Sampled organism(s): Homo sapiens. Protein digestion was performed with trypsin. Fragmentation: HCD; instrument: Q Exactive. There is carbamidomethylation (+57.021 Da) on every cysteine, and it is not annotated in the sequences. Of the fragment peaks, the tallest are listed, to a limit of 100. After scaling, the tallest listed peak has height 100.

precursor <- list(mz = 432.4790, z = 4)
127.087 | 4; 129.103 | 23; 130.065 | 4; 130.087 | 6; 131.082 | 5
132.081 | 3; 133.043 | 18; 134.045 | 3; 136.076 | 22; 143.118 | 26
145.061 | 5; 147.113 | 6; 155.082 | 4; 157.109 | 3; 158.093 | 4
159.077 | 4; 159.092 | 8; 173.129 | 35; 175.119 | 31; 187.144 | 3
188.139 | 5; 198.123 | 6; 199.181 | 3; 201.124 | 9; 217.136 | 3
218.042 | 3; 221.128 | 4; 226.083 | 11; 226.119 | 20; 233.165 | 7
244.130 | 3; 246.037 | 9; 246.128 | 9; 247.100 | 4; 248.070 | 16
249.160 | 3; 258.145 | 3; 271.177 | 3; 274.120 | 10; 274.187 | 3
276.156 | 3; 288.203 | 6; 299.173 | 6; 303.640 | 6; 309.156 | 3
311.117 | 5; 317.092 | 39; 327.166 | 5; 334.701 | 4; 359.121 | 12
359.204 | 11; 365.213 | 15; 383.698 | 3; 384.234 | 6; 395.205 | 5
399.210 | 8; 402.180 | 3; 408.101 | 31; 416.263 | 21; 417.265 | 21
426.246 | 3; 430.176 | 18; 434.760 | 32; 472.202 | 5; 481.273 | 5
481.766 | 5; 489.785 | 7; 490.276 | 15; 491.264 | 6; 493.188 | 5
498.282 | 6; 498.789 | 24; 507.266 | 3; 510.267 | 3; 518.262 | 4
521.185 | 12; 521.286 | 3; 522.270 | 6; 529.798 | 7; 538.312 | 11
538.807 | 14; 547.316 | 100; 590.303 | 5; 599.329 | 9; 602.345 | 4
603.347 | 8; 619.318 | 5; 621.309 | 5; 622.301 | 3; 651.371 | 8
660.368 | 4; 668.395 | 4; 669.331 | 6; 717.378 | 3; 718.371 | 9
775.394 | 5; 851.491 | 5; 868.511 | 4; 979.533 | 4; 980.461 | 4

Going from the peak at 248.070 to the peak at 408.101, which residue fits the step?
Gap: 160.031 | Match: cysteine (C) with carbamidomethylation | Residue mass: 160.031

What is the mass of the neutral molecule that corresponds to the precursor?
1725.887 Da, where the mass equals 4 times (m/z − 1.00728).

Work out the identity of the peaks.
y1 +R 175.119
y2 +L 288.203
y5 +SHR 668.395
y5++ 334.701
y6++ +V 384.234
y7 +T 868.511
y7++ 434.760
y8++ +Q 498.789
y9++ +P 547.316
y9+++ 365.213
b2 +SC 248.070
b3 +C 408.101
b4 +L 521.185
b13+++ 518.262
y1-H2O 157.109
y1-NH3 158.093
y2-NH3 271.177
y5-NH3 651.371
y7-NH3 851.491
y7-NH3++ 426.246
y8-H2O++ 489.785
y8-NH3++ 490.276
y9-H2O++ 538.312
y9-NH3++ 538.807
a4 493.188
internal PQT-H2O 309.156
internal PQT 327.166
immonium C(cam) 133.043
immonium C(cam) 13C 134.045

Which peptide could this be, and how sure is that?
SCCLIPQTVSHRLR
Confidence: 0.99